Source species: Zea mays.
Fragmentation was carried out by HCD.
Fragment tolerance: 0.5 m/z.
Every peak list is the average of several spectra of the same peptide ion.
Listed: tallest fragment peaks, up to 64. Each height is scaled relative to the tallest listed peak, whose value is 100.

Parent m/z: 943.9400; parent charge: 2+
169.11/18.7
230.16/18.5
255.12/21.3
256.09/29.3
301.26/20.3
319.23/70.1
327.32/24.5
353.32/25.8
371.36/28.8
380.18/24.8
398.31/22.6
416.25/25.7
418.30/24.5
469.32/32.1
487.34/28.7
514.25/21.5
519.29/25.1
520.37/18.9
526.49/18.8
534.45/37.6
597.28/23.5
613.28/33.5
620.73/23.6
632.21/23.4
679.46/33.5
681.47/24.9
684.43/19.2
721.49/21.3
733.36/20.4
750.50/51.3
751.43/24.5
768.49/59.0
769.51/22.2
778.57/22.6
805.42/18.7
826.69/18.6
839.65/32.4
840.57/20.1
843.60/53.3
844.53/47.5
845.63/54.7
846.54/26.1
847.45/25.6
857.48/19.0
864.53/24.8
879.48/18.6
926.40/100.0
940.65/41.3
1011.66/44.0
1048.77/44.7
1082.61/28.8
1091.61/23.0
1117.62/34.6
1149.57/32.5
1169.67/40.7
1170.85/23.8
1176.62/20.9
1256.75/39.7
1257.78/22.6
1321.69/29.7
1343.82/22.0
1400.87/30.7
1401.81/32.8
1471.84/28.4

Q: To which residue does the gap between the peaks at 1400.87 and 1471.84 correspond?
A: Taking the difference yields 70.97, in agreement with alanine (A), residue mass 71.04.

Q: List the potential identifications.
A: AAGTDAGSSSAATASFTNATK
Probability: 99%

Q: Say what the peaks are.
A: 301.26: b4; 319.23: y3; 398.31: b5-H2O; 416.25: b5; 469.32: b6-H2O; 487.34: b6; 526.49: b7-H2O; 534.45: y5; 613.28: b8-H2O; 681.47: y6; 768.49: y7; 769.51: y7 iso1; 805.42: b10; 839.65: y8; 840.57: y8 iso1; 940.65: y9; 1011.66: y10; 1048.77: b13; 1082.61: y11; 1091.61: a14; 1169.67: y12; 1170.85: y12 iso1; 1256.75: y13; 1257.78: y13 iso1; 1343.82: y14; 1400.87: y15; 1401.81: y15 iso1; 1471.84: y16

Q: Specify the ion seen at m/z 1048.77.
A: The annotation at m/z 1048.77 is b13, which stands for the first 13 residues (AAGTDAGSSSAAT), charge 1+.

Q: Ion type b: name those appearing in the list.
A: b4, b5, b6, b10 and b13.